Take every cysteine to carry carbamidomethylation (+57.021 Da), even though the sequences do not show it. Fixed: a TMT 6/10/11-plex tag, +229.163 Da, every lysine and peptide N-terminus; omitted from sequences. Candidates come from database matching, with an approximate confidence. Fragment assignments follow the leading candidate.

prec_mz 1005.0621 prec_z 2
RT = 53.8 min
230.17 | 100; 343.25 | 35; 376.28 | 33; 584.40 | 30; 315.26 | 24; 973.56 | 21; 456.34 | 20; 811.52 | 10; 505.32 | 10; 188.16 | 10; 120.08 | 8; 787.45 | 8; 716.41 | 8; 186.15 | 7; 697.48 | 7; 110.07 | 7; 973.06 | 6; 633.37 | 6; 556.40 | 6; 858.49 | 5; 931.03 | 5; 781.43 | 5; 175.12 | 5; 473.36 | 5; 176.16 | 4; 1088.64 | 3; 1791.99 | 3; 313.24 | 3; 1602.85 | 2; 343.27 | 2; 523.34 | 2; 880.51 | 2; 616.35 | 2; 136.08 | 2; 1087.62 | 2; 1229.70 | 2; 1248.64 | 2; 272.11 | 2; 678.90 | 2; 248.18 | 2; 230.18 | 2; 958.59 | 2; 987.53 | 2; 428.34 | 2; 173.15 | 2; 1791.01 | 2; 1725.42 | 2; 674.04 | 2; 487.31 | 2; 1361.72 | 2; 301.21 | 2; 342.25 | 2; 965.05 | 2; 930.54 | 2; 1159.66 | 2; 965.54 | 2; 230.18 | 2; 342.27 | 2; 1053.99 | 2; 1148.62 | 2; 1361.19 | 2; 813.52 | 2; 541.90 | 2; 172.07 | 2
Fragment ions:
* 376.28 = y1
* 505.32 = y2
* 343.25 = b1
* 456.34 = b2
* 584.40 = b3
* 697.48 = b4
* 811.52 = b5
* 958.59 = b6
* 1087.62 = b7
* 1229.70 = b9
* 487.31 = y2-H2O
* 616.35 = y3-NH3
* 716.41 = y4-CH4SO
* 787.45 = y5-CH4SO
* 858.49 = y6-CH4SO
* 987.53 = y7-CH4SO
* 1248.64 = y9-CH4SO
* 1361.72 = y10-CH4SO
* 315.26 = a1
* 428.34 = a2
* 556.40 = a3
* 973.06 = p-CH4SO++
* 120.08 = imm. F
* 230.17 = whole tag
Sequence: ILQLNFEAAM[+15.9949]QEK
Assignment confidence: almost certain, 99%
Modified residues: oxidation on M10
Molecular formula: C84[13C]8H151N19[15N]2O26S
Theoretical neutral mass: 2008.1069 Da
Neutral mass: 2008.110 Da
Residues whose order the peaks leave open: M10-Q11

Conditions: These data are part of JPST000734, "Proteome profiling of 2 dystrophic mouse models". Species: Mus musculus. Sample conditions: strain: C57BL/6 background; material: tibialis anterior muscle; health: mixed: healthy and Duchenne muscular dystrophy models; multiplexed genotypes: wild type, mdx, mdx52 (3 mice each); fraction: IEF fraction 59. Proteins were proteolysed with trypsin. Fragmentation by HCD; spectra measured on Q Exactive.